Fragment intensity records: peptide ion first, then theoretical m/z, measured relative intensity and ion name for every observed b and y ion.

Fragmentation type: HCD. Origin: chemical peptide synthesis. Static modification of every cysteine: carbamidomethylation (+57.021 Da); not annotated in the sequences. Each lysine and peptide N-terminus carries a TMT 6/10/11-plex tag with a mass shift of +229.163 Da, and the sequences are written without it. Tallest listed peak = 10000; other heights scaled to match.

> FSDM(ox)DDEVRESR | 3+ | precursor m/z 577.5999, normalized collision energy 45
175.119 : 5000 (y1)
262.151 : 9902 (y2)
274.151 : 700 (y4^2)
323.685 : 7700 (y5^2)
377.239 : 4099 (b1)
388.206 : 6099 (y6^2)
391.194 : 3999 (y3)
445.720 : 4199 (y7^2)
464.271 : 3000 (b2)
503.233 : 600 (y8^2)
547.295 : 200 (y4)
579.298 : 10000 (b3)
726.333 : 200 (b4)
735.324 : 300 (b10^2)
775.406 : 400 (y6)
890.433 : 200 (y7)
956.387 : 200 (b6)

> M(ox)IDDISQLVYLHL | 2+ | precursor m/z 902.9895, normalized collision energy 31
269.161 : 10000 (y2)
377.206 : 400 (b1)
382.245 : 2300 (y3)
490.290 : 200 (b2)
545.308 : 1899 (y4)
605.317 : 500 (b3)
644.377 : 400 (y5)
720.344 : 1300 (b4)
757.461 : 200 (y6)
833.428 : 1801 (b5)
837.442 : 1200 (b12^2)
920.460 : 700 (b6)
1048.518 : 2200 (b7)
1161.602 : 2000 (b8)
1260.671 : 2100 (b9)
1423.734 : 1600 (b10)
1428.773 : 400 (y12)
1536.818 : 1300 (b11)

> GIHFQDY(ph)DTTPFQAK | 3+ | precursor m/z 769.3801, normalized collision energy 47
224.160 : 100 (y2^2)
269.171 : 3301 (b3^2)
287.192 : 5200 (b1)
342.705 : 600 (b4^2)
376.276 : 4800 (y1)
400.276 : 10000 (b2)
406.734 : 800 (b5^2)
447.313 : 4600 (y2)
464.248 : 1200 (b6^2)
537.335 : 7500 (b3)
575.371 : 2000 (y3)
585.763 : 200 (b7^2)
684.403 : 1200 (b4)
722.440 : 900 (y4)
812.462 : 200 (b5)
819.493 : 800 (y5)
927.489 : 300 (b6)

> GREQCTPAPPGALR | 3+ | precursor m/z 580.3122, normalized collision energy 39
175.119 : 7300 (y1)
222.150 : 900 (b2^2)
257.161 : 1100 (y5^2)
286.671 : 1400 (b3^2)
288.203 : 300 (y2)
305.687 : 6699 (y6^2)
350.701 : 1400 (b4^2)
359.240 : 100 (y3)
389.732 : 400 (y8^2)
416.262 : 700 (y4)
430.716 : 1700 (b5^2)
443.293 : 200 (b2)
481.240 : 3899 (b6^2)
513.314 : 4299 (y5)
529.766 : 1200 (b7^2)
565.285 : 10000 (b8^2)
572.335 : 900 (b3)
610.367 : 7202 (y6)
613.811 : 1100 (b9^2)
662.337 : 200 (b10^2)
681.404 : 1300 (y7)
690.848 : 2800 (b11^2)
700.394 : 200 (b4)
726.367 : 2500 (b12^2)
726.872 : 1700 (y13^2)
778.457 : 5898 (y8)
782.909 : 900 (b13^2)
879.505 : 700 (y9)
961.472 : 300 (b6)
1039.535 : 200 (y10)
1129.562 : 800 (b8)
1167.594 : 200 (y11)

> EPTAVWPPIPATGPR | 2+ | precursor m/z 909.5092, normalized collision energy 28
175.119 : 200 (y1)
272.172 : 200 (y2)
329.193 : 300 (y3)
359.213 : 8501 (b1)
430.241 : 200 (y4)
453.264 : 400 (y9^2)
456.266 : 300 (b2)
557.313 : 900 (b3)
598.331 : 1400 (y6)
628.350 : 3401 (b4)
727.419 : 5601 (b5)
730.406 : 100 (y14^2)
808.468 : 1300 (y8)
905.520 : 10000 (y9)
913.498 : 4099 (b6)
1010.551 : 300 (b7)
1091.600 : 4600 (y10)
1190.668 : 1400 (y11)
1220.688 : 500 (b9)
1261.705 : 700 (y12)
1362.753 : 400 (y13)
1459.806 : 6099 (y14)
1643.899 : 100 (b14)

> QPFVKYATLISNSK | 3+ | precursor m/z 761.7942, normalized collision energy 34
358.229 : 10000 (b1)
376.276 : 3333 (y1)
463.308 : 1111 (y2)
529.842 : 1111 (b5^2)
577.351 : 1111 (y3)
611.373 : 2222 (b6^2)
646.892 : 3333 (b7^2)
664.383 : 5557 (y4)
697.416 : 4443 (b8^2)
753.958 : 6665 (b9^2)
777.467 : 3333 (y5)
791.982 : 1111 (y10^2)
810.500 : 3333 (b10^2)
890.551 : 1111 (y6)
963.577 : 8887 (y13^2)
991.599 : 1111 (y7)

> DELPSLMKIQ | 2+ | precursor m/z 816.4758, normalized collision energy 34
147.076 : 700 (y1)
345.197 : 5298 (b1)
474.240 : 8398 (b2)
587.324 : 7300 (b3)
617.418 : 2200 (y3)
684.377 : 700 (b4)
686.899 : 10000 (b8^2)
743.441 : 6899 (b9^2)
748.459 : 2100 (y4)
771.409 : 1100 (b5)
861.543 : 800 (y5)
884.493 : 1100 (b6)
948.575 : 1100 (y6)
1015.533 : 1300 (b7)
1045.628 : 8799 (y7)
1158.712 : 1600 (y8)
1287.754 : 1700 (y9)

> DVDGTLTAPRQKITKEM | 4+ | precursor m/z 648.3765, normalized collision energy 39
150.058 : 300 (y1)
345.197 : 10000 (b1)
444.266 : 3000 (b2)
530.325 : 600 (y9^3)
554.004 : 400 (y10^3)
559.292 : 9302 (b3)
587.687 : 400 (y11^3)
604.378 : 1100 (y6^2)
616.314 : 4399 (b4)
618.700 : 300 (b13^3)
625.381 : 400 (y12^3)
628.346 : 500 (b10^2)
636.359 : 1100 (y3)
659.064 : 200 (y13^3)
668.407 : 1100 (y7^2)
678.071 : 1899 (y14^3)
716.413 : 1000 (y15^3)
717.362 : 7202 (b5)
737.406 : 2000 (y4)
749.436 : 900 (y16^3)
794.984 : 800 (y9^2)
814.483 : 300 (b16^3)
830.446 : 1899 (b6)
850.491 : 1300 (y5)
881.026 : 900 (y11^2)
931.493 : 900 (b7)
937.569 : 800 (y12^2)
978.070 : 300 (b14^2)
1002.531 : 700 (b8)
1016.603 : 700 (y14^2)
1074.117 : 800 (y15^2)

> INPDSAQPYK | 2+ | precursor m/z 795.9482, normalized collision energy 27
343.254 : 8599 (b1)
376.276 : 3799 (y1)
457.297 : 9502 (b2)
539.339 : 400 (y2)
554.350 : 300 (b3)
567.803 : 400 (y8^2)
624.825 : 800 (y9^2)
636.392 : 10000 (y3)
669.377 : 6201 (b4)
756.409 : 800 (b5)
764.450 : 1300 (y4)
827.446 : 1300 (b6)
835.488 : 700 (y5)
922.520 : 3401 (y6)
955.505 : 3301 (b7)
1037.547 : 200 (y7)
1134.599 : 2600 (y8)
1215.621 : 600 (b9)
1248.642 : 1899 (y9)

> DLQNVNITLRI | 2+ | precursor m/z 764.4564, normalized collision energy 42
132.102 : 200 (y1)
288.203 : 1600 (y2)
345.197 : 10000 (b1)
401.287 : 700 (y3)
458.281 : 3799 (b2)
502.335 : 1400 (y4)
586.340 : 4800 (b3)
615.419 : 600 (y5)
698.909 : 700 (b10^2)
700.383 : 7798 (b4)
729.462 : 800 (y6)
799.451 : 2900 (b5)
828.530 : 500 (y7)
913.494 : 4800 (b6)
942.573 : 1000 (y8)
1026.578 : 900 (b7)
1070.632 : 2800 (y9)
1127.626 : 500 (b8)
1183.716 : 2500 (y10)

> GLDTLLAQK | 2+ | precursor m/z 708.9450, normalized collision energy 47
287.192 : 4099 (b1)
376.276 : 3501 (y1)
400.276 : 1801 (b2)
401.273 : 200 (y5^2)
504.334 : 1801 (y2)
515.303 : 10000 (b3)
575.371 : 2100 (y3)
616.350 : 4800 (b4)
688.456 : 900 (y4)
729.434 : 3101 (b5)
801.540 : 200 (y5)
842.518 : 1400 (b6)
902.587 : 200 (y6)
913.556 : 500 (b7)
1017.614 : 100 (y7)
1041.614 : 100 (b8)

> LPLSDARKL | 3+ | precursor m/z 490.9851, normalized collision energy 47
132.102 : 300 (y1)
323.234 : 200 (y3^2)
343.254 : 10000 (b1)
358.753 : 7002 (y4^2)
416.266 : 100 (y5^2)
440.307 : 600 (b2)
459.782 : 100 (y6^2)
489.360 : 2500 (y2)
491.798 : 100 (b7^2)
516.324 : 100 (y7^2)
553.391 : 800 (b3)
564.851 : 900 (y8^2)
640.423 : 200 (b4)
716.498 : 400 (y4)
755.450 : 800 (b5)
826.487 : 100 (b6)
918.557 : 100 (y6)
1031.641 : 100 (y7)
1128.694 : 200 (y8)

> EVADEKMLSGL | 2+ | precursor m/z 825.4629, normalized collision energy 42
132.102 : 300 (y1)
189.123 : 200 (y2)
276.155 : 200 (y3)
359.213 : 10000 (b1)
458.281 : 3799 (b2)
529.318 : 2300 (b3)
565.827 : 3899 (b6^2)
631.347 : 2600 (b7^2)
644.345 : 7598 (b4)
687.889 : 700 (b8^2)
731.405 : 600 (b9^2)
759.916 : 400 (b10^2)
773.388 : 2900 (b5)
877.538 : 800 (y6)
1006.580 : 1200 (y7)
1121.607 : 300 (y8)
1192.645 : 800 (y9)
1291.713 : 300 (y10)

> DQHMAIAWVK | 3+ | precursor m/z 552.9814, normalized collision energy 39
305.661 : 10000 (b3^2)
345.197 : 1400 (b1)
371.181 : 6499 (b4^2)
376.276 : 5400 (y1)
406.700 : 7900 (b5^2)
463.242 : 900 (b6^2)
473.256 : 3501 (b2)
475.344 : 4399 (y2)
498.760 : 400 (b7^2)
610.315 : 4500 (b3)
661.423 : 2500 (y3)
732.461 : 2300 (y4)
741.355 : 600 (b4)
812.392 : 700 (b5)
845.545 : 500 (y5)
916.582 : 400 (y6)
925.476 : 200 (b6)
996.513 : 200 (b7)